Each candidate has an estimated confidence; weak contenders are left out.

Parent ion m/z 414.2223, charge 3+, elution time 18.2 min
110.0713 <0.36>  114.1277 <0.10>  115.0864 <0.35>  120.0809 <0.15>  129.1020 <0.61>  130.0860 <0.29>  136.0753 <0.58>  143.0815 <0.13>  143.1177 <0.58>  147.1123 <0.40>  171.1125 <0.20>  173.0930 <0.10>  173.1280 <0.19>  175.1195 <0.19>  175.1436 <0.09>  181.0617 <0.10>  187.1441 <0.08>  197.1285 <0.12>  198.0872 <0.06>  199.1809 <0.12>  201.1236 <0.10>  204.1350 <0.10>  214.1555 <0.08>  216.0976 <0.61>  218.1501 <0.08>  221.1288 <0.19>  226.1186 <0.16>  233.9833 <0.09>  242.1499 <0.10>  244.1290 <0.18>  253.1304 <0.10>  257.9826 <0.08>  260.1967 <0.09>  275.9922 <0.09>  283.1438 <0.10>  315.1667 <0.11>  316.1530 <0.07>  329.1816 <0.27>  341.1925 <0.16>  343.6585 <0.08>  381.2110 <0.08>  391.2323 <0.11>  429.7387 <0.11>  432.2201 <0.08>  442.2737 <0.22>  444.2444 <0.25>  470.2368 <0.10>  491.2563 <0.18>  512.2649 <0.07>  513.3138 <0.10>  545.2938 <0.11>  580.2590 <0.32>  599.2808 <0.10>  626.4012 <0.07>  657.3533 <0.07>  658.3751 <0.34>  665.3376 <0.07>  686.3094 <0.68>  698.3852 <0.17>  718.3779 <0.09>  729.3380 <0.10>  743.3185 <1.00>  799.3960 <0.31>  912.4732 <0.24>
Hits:
1. ISQLISEEHGK [confident]
Modifications: none
Elemental formula: C53H89N15O19
Precursor error: -0.7 ppm
Matched intensity: 32%
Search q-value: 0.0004
Order not fixed by the main ion series: I1-S2
Fragment matches: 110.0713 Imm-H, 129.1020 y(1)-H2O, 130.0860 y(1)-NH3, 147.1123 y(1), 173.1280 a(2), 201.1236 b(2), 204.1350 y(2), 329.1816 b(3), 341.1925 y(3), 343.6585 y(6)²⁺, 470.2368 y(4), 512.2649 y(9)-NH3²⁺, 599.2808 y(5), 686.3094 y(6), 799.3960 y(7), 912.4732 y(8)

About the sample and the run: Proteins were cut into peptides with trypsin. Instrument used: Orbitrap Exploris 480. Fragmentation used: HCD.